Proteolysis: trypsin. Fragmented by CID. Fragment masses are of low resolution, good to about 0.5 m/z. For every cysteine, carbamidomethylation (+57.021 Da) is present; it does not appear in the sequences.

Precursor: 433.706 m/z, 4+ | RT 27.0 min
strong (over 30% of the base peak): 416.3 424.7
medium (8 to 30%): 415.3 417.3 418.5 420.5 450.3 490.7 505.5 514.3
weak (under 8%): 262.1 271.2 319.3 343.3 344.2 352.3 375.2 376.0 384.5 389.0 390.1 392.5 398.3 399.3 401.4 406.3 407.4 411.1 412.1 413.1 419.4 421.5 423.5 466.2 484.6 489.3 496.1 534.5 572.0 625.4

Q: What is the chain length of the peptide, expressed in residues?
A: Residue count: 15.

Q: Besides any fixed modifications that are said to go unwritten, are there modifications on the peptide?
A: No, nothing to report.

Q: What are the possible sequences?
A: IMIMTDQDQDGSHIK, probability 99%

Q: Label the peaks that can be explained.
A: 450.3 y(8)^2; 514.3 y(9)^2; 415.3 y(11)^3; 489.3 b(4); 505.5 y(9)-H2O^2

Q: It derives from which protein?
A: DNA topoisomerase 2-alpha (TOP2A, P11388), residues 536 to 550 (not unique: other genes encoding it, 1).

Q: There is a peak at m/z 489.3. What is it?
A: The m/z 489.3 peak is b(4), meaning the first 4 residues (IMIM), charge 1+.